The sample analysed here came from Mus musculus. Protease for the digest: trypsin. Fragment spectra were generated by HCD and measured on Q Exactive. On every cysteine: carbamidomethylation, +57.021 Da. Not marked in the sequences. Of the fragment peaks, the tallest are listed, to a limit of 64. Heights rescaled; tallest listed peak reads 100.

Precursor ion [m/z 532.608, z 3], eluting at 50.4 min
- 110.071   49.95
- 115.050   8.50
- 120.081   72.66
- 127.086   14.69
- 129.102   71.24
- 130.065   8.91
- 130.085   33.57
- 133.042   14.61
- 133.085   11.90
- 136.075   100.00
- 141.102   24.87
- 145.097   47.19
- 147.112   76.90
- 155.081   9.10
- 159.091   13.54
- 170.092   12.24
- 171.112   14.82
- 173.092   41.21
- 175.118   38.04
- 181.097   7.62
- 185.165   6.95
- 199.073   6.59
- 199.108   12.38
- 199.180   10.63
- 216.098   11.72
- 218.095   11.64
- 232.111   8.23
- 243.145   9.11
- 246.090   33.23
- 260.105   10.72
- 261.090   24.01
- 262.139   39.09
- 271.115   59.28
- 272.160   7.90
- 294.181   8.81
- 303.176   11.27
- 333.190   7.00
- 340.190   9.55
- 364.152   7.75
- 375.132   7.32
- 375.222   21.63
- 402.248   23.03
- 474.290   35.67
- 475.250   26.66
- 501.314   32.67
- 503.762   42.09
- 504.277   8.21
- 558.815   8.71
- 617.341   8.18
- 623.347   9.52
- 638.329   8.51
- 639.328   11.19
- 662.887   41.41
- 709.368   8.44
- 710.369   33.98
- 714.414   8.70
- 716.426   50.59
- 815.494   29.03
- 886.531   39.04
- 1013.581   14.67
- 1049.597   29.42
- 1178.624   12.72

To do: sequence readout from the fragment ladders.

Precursor m/z 532.608, charge 3+, neutral mass 1594.802 Da.

With water plus a proton (19.018) as the starting point, the y ladder from the C-terminus reads:
y1 147.112: +128.094 = K
y2 262.139: +115.027 = D
y3 375.222: +113.083 = L/I
y4 474.290: +99.068 = V
y? 716.426: +242.136 = possibly E + L/I, or K + N
y? 815.494: +99.068 = V
y? 886.531: +71.037 = A
y? 1049.597: +163.066 = Y
MH+ minus the last y ion: 546.21 = a gap, not read here

Reading, N- to C-terminus: [546.21]YAV[242.136]VLDK (unresolved stretches are given as masses). I and L are not distinguished.

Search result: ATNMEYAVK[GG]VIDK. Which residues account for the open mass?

ATNME accounts for the 546.21 gap (calc. 546.211).
K[GG] accounts for the 242.136 gap (calc. 242.138).
Whole peptide: calculated 1594.802 Da, measured 1594.802.

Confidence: near certain, 99%
Labelled peaks:
- y1-H2O, 129.102
- y1-NH3, 130.085
- Imm-Y, 136.075
- a2, 145.097
- y1, 147.112
- b2-H2O, 155.081
- b2, 173.092
- y2, 262.139
- EYA internal, 364.152
- NME internal, 375.132
- y3, 375.222
- y4, 474.290
- y5, 716.426
- y6, 815.494
- y7, 886.531
- y8, 1049.597